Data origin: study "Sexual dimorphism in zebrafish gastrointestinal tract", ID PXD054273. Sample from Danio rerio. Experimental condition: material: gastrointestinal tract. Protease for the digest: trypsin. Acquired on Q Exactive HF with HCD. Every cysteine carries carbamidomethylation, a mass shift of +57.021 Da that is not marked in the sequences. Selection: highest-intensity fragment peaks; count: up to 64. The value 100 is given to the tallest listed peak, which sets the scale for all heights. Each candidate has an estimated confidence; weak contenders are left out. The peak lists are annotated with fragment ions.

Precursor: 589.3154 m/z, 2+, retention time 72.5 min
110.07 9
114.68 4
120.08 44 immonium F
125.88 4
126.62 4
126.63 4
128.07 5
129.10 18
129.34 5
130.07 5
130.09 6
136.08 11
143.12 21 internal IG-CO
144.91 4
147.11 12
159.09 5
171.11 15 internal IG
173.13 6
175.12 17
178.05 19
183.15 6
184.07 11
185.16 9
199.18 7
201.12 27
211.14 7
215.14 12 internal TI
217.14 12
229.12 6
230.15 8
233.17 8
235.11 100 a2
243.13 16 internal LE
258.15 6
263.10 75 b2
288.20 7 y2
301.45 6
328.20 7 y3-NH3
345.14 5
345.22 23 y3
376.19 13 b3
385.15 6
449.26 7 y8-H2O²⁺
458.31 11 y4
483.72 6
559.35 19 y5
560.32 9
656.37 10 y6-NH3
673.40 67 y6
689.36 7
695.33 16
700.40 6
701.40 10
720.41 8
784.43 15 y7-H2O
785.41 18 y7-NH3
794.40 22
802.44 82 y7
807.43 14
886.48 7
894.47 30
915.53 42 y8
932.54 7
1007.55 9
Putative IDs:
- DFLENTIGRL	99%
Elemental formula: C52H84N14O17
Monoisotopic mass: 1176.6139 Da
Bonds covered: 7 of 9
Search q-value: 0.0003
Neutral mass: 1176.616 Da
Stretches of unproven order: D1-F2, R9-L10